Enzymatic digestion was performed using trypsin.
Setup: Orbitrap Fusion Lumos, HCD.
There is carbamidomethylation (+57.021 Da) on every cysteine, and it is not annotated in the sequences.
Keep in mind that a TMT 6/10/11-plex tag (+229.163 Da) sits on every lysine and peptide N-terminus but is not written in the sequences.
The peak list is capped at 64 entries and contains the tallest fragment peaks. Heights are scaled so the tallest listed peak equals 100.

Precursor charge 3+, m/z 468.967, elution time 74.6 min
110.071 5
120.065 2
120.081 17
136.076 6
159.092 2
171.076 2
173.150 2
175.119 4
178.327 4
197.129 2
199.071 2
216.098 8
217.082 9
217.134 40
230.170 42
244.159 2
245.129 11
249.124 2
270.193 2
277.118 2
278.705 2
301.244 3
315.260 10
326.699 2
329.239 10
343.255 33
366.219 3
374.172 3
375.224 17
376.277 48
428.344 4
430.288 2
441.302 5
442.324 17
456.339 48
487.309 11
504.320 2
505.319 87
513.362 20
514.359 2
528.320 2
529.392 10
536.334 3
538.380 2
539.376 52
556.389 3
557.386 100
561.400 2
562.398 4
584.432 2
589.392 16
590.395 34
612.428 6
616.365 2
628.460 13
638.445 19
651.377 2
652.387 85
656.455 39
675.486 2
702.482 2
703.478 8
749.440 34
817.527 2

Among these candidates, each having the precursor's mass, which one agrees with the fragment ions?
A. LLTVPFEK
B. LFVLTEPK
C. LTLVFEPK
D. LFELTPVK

A. Matching b and y ions: 10 for A, 4 for B, 6 for C and 2 for D.

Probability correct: 99%
Interpreted peaks: Imm-F at 120.081, int. VP at 197.129, int. PF-CO at 217.134, intact tag at 230.170, y_2-H2O 2+ at 244.159, int. PF at 245.129, int. FE-CO at 249.124, int. FE at 277.118, a_1 at 315.260, y_3 2+ at 326.699, b_1 at 343.255, y_4-H2O 2+ at 366.219, int. PFE at 374.172, y_4 2+ at 375.224, y_1 at 376.277, a_2 at 428.344, b_2 at 456.339, y_2-H2O at 487.309, y_2 at 505.319, a_3 at 529.392, b_3-H2O at 539.376, b_3 at 557.386, a_4 at 628.460, b_4-H2O at 638.445, y_3 at 652.387, b_4 at 656.455, y_4 at 749.440